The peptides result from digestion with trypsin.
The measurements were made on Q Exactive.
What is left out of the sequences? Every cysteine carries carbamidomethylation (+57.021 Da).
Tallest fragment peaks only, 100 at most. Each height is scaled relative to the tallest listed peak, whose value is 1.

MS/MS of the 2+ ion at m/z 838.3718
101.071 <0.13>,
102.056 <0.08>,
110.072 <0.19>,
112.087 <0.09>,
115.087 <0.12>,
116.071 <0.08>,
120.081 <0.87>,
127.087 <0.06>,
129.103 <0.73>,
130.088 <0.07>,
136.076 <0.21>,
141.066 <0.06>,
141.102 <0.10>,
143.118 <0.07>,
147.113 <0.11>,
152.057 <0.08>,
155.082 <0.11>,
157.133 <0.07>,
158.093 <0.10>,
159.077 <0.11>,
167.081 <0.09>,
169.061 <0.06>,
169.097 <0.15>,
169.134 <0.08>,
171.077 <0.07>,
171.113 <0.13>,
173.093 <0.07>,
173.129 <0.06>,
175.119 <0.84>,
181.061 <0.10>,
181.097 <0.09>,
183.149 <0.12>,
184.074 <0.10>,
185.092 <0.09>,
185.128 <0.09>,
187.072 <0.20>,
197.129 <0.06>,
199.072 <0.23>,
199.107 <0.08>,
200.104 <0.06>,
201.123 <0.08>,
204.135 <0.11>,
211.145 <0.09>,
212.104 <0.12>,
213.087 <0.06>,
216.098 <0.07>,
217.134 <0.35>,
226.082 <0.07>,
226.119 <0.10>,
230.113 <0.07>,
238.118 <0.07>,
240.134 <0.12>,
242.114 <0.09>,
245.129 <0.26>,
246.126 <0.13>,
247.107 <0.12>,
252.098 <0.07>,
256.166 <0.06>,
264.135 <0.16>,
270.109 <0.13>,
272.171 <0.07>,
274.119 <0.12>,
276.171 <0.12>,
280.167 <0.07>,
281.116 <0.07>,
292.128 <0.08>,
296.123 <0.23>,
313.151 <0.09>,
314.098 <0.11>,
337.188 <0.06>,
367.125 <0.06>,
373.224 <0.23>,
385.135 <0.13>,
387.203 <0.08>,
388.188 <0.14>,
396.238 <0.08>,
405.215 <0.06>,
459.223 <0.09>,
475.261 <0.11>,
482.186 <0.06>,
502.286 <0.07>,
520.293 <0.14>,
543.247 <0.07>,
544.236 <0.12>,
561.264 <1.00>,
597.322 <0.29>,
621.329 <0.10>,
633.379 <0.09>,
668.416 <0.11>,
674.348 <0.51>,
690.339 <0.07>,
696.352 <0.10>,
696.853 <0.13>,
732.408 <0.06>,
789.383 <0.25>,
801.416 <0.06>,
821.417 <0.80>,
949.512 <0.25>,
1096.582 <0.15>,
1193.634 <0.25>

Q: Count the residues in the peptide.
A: The peptide has 14 residues.

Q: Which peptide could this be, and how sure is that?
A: ADT(ph)DPFKFLPSSDR (prob. 99%)

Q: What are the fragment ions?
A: {"y1": 175.12, "y5": 561.26, "y6": 674.35, "y7": 821.42, "y8": 949.51, "y8++": 475.26, "y9": 1096.58, "y10": 1193.63, "y10++": 597.32, "b2": 187.07, "y1-NH3": 158.09, "y5-NH3": 544.24, "y12-H3PO4++": 696.35, "b2-H2O": 169.06, "b3-H3PO4": 270.11, "b4-H3PO4": 385.14, "b5-H3PO4": 482.19, "a2": 159.08, "precursor-H3PO4++": 789.38, "PS-H2O internal": 167.08, "LP-CO internal": 183.15, "PS internal": 185.09, "LP internal": 211.15, "DP internal": 213.09, "PF-CO internal": 217.13, "PF internal": 245.13, "FK internal": 276.17, "PFK internal": 373.22, "PFKF internal": 520.29, "PFKFL internal": 633.38, "immonium R-NH3": 112.09, "immonium F": 120.08, "y12-H3PO4++ isotope": 696.85}

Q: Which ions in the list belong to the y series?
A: y1, y5, y6, y7, y8, y9 and y10.